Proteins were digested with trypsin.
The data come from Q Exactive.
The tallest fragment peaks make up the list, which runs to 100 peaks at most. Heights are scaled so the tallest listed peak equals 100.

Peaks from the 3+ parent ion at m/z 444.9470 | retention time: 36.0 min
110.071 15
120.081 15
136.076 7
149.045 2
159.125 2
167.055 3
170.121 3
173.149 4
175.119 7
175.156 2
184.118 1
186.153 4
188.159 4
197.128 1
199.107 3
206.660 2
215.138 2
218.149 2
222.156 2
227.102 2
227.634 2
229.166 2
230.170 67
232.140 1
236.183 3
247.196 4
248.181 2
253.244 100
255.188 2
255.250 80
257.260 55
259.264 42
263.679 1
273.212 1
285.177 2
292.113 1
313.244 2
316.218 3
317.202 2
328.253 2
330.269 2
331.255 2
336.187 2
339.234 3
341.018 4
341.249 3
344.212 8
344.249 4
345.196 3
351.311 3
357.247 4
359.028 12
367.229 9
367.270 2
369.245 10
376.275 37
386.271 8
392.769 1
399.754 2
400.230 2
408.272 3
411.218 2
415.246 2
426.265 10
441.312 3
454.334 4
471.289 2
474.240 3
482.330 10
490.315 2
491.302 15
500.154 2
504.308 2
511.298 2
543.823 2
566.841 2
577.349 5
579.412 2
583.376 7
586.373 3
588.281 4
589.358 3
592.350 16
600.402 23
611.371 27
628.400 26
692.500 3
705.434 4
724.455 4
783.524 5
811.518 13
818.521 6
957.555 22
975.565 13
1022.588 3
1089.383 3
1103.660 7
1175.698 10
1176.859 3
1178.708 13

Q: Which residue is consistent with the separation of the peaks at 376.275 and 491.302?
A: A difference of 115.027 is observed; it matches aspartate (D), residue mass 115.027.

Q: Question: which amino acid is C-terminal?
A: Lysine, written K.

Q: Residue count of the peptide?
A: The peptide is 7 residues long.

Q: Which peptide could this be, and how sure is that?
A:
- (tmt)-RLEITDK(tmt) (fairly confident, 95%)

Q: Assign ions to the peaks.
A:
230.17  whole tag
344.21  y4-H2O++
376.28  y1
386.27  b1
482.33  b2-NH3
491.30  y2
592.35  y3
600.40  a3
611.37  b3-NH3
628.40  b3
705.43  y4
724.46  b4-NH3
957.56  b6

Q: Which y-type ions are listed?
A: y1, y2, y3 and y4.

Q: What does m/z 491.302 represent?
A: The signal at m/z 491.302 corresponds to y2, namely the last 2 residues (DK), charge 1+.